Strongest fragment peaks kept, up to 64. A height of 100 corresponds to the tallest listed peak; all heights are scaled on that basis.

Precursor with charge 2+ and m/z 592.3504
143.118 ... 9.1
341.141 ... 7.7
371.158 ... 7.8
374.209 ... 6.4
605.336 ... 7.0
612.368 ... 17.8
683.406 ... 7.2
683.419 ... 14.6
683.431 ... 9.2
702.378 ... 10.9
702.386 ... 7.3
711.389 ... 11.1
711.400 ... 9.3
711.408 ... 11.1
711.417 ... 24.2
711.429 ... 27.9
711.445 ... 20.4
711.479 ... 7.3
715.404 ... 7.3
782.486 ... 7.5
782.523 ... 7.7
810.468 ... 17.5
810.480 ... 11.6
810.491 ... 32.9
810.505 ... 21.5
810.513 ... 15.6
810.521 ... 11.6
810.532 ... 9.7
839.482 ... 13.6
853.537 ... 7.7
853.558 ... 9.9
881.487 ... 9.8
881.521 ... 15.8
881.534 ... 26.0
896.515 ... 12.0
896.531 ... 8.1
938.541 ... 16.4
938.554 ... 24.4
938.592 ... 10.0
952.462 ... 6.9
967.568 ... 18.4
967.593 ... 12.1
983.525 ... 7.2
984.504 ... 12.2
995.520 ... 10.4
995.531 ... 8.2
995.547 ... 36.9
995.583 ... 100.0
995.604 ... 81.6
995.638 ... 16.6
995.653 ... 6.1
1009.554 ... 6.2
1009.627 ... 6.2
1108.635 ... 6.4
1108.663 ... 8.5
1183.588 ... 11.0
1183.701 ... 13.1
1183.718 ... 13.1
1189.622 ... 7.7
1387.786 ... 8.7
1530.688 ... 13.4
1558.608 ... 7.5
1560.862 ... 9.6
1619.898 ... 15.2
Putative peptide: VARDVAVVAGGLG (prob. 99%)
Formula: C51H90N16O16 | Calculated mass: 1182.6721 Da | Precursor mass error: +12.0 ppm | Backbone bonds with an ion: 7 of 12 | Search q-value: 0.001 | Protein: V-type proton ATPase subunit S1 (ATP6AP1, Q15904)
Ions assigned: 995.547 [b11], 711.417 [b7], 967.568 [a11], 612.368 [b6], 938.541 [b10], 881.521 [b9], 683.419 [a7], 839.482 [y10-H2O], 810.480 [b8], 143.118 [a2], 853.537 [a9], 782.486 [a8], 1108.635 [b12], 374.209 [y5]

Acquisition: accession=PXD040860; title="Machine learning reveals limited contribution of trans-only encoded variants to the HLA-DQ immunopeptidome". Sample: Homo sapiens. HLA-DQ-bound peptides were purified with an HLA-DQ-specific antibody from 16 HLA-homozygous B lymphoblastoid cell lines covering 14 frequent HLA-DQ molecules. The data were used to train and evaluate a peptide presentation predictor and to test whether trans-only HLA-DQ alpha/beta variants contribute to the HLA-DQ immunopeptidome. Each cell line's eluate was fractionated by reversed-phase HPLC, and each fraction was run separately. Sample details: run type: fraction series; strain: IHW09075; material: HLA-homozygous B lymphoblastoid cells; medium: RPMI with 15% fetal bovine serum and sodium pyruvate; extract: HLA-DQ-bound peptides (SPVL3 antibody affinity eluate); fraction: RP-HPLC fraction 19. Digestion protocol: none (no protease). The instrument used was TripleTOF 5600.